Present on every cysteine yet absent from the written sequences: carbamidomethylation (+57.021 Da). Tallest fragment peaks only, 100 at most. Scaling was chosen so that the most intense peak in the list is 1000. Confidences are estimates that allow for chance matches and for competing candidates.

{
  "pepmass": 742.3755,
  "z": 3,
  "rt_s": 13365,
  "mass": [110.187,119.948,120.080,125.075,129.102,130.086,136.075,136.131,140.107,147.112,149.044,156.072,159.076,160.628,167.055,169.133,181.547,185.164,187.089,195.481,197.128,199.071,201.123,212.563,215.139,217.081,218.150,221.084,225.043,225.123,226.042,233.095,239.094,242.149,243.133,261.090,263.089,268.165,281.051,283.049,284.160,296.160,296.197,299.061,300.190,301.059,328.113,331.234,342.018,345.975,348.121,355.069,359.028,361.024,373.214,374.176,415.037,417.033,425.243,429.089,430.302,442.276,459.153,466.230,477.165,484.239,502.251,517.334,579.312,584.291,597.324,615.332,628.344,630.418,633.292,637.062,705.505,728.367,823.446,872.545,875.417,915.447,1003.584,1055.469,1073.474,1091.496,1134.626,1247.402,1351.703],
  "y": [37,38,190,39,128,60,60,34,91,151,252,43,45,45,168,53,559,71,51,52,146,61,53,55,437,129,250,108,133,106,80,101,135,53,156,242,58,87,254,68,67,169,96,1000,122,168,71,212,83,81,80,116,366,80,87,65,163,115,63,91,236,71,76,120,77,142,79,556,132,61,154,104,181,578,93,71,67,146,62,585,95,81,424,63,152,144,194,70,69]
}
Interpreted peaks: 129.102 [y1-H2O] | 130.086 [y1-NH3] | 147.112 [y1] | 201.123 [y2-NH3] | 215.139 [a2] | 218.150 [y2] | 225.123 [b2-H2O] | 243.133 [b2] | 296.160 [b3-H2O] | 300.190 [int. LSV] | 331.234 [y3] | 348.121 [int. MES] | 374.176 [int. LME] | 430.302 [y4] | 477.165 [int. MESE] | 484.239 [b5-H2O] | 502.251 [b5] | 517.334 [y5] | 597.324 [b6-H2O] | 615.332 [b6] | 630.418 [y6] | 728.367 [b7-H2O] | 872.545 [y8] | 875.417 [b8] | 1003.584 [y9] | 1073.474 [b10-H2O] | 1091.496 [b10] | 1134.626 [y10]
Proposed peptide: EIASTLMESEMMEILSVLAK - 99%
Modified residues: none
Chemical formula: C95H165N21O33S3
Calculated monoisotopic mass: 2224.1041 Da
Bond coverage: 13 of 19
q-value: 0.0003
Source protein: Protein unc-45 homolog A (UNC45A, Q9H3U1)
Location: 895-914
Protein's organism: Homo sapiens

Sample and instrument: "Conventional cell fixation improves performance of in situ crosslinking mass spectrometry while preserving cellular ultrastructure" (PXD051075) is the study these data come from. Species listed for the study: Escherichia coli and Homo sapiens. The sample: strain: A549; material: cells; treatment: no fixation; dose: 1 mM labeling reagent; time: 30 min labeling; medium: Ham's F-12K with 10% FBS. Peptides were produced with trypsin as the protease. Acquisition details: instrument Orbitrap Eclipse, fragmentation HCD.